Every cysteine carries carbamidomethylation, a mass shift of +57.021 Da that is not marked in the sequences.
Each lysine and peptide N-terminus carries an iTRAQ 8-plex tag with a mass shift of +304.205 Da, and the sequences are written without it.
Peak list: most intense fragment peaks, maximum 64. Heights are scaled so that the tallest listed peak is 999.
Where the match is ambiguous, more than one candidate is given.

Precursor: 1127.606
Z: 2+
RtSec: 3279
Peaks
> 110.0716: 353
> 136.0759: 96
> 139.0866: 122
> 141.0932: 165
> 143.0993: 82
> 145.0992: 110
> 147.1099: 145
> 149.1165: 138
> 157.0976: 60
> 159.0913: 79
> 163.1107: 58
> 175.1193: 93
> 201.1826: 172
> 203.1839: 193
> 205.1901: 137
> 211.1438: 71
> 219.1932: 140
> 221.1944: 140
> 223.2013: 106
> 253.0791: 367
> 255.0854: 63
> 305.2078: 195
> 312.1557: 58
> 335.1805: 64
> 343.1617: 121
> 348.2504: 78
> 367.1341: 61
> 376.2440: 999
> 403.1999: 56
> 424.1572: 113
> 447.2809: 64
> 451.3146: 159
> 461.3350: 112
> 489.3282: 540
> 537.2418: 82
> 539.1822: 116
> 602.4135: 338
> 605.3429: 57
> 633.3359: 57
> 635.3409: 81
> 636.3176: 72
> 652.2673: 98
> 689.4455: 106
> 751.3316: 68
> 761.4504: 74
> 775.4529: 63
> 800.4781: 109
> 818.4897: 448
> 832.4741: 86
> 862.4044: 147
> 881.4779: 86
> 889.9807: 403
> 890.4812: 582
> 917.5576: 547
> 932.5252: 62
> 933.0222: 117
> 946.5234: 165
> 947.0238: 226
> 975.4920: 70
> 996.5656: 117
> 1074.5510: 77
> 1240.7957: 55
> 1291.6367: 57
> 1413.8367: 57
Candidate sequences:
1) AILSEVPLIDGHNDLVMN - 0.99
Formula: C92[13C]7H164N25[15N]O31S
Calculated mass: 2253.1982 Da
Cleavages seen: 11 of 17
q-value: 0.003
Taxon: Penaeus vannamei
Precursor neutral mass: 2253.197 Da
Termini: one end was not made by the enzyme
Assignments: imm. H at 110.0716; PL internal at 211.1438; NDL internal at 343.1617; a1 at 348.2504; HND internal at 367.1341; b1 at 376.2440; DGHN internal at 424.1572; a2 at 461.3350; b2 at 489.3282; b3 at 602.4135; PLIDGH internal at 633.3359; b4 at 689.4455; b12^2 at 775.4529; b5-18 at 800.4781; b5 at 818.4897; b13^2 at 832.4741; b14-17^2 at 881.4779; b14^2 at 889.9807; b14^2 isotope at 890.4812; b6 at 917.5576; b15^2 at 946.5234; b15^2 isotope at 947.0238; b9 at 1240.7957

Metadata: Sample species: Penaeus vannamei. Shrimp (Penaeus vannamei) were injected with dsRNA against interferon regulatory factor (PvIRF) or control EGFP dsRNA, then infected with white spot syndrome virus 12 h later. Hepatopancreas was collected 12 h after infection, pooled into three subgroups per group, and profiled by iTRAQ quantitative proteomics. Recorded for this sample: material: hepatopancreas; treatment: white spot syndrome virus infection; time: 12 h post infection. The digestion used trypsin. The measurements were made on Q Exactive HF.